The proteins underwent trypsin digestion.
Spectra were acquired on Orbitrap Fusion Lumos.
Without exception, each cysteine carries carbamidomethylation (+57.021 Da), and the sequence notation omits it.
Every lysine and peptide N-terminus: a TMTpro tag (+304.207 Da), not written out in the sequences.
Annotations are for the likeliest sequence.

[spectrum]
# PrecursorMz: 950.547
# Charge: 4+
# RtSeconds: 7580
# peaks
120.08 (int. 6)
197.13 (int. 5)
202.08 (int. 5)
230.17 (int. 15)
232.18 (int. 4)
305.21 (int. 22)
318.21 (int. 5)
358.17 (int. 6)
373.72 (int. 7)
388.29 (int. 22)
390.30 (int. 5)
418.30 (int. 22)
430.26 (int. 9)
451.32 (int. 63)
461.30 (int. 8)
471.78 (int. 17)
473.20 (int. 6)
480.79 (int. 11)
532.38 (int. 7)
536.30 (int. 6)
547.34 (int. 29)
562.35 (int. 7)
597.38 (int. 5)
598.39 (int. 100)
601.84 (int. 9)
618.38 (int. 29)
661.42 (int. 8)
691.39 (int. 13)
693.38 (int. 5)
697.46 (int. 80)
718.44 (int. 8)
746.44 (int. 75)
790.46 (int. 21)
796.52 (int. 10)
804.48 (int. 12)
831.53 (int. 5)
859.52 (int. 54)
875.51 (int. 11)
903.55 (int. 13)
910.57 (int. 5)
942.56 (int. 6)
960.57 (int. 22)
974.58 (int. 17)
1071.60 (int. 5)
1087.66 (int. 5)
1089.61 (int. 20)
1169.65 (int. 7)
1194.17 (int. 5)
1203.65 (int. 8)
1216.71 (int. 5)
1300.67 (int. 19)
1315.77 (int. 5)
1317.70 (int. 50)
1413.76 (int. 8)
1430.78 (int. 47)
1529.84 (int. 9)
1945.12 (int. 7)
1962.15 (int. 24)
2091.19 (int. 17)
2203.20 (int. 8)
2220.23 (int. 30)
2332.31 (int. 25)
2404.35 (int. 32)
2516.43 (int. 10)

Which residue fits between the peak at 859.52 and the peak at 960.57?
Taking the difference yields 101.05, in agreement with threonine (T), residue mass 101.05.

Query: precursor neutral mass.
3798.159 Da, i.e. (m/z − 1.00728) × 4.

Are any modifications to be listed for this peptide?
No, none.

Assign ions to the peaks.
mz,ion
120.08,Imm-F
202.08,internal SN
305.21,whole tag
358.17,internal GSNV
390.30,a1
418.30,b1
451.32,y1
532.38,internal VK
547.34,b2
562.35,internal KE
598.39,y2
618.38,b3
661.42,internal VKE
691.39,internal KEE
697.46,y3
718.44,a4
746.44,b4
790.46,internal VKEE
796.52,y4
804.48,internal KEEL
831.53,a5
859.52,b5
910.57,y5
942.56,b6-H2O
960.57,b6
1071.60,b7-H2O
1089.61,b7
1169.65,y8
1194.17,b16-NH3^2+
1203.65,b8
1300.67,b9-NH3
1315.77,b18^2+
1317.70,b9
1413.76,b10-NH3
1430.78,b10
1529.84,b11
1945.12,b12-NH3
1962.15,b12
2091.19,b13
2203.20,b14-NH3
2220.23,b14
2404.35,b16

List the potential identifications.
{"LEAQLTENNIVKEELALLDGSNVVFK": 0.99}

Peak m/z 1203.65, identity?
m/z 1203.65 is due to b8, that is, the first 8 residues (LEAQLTEN), charge 1+.

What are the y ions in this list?
y1, y2, y3, y4, y5 and y8.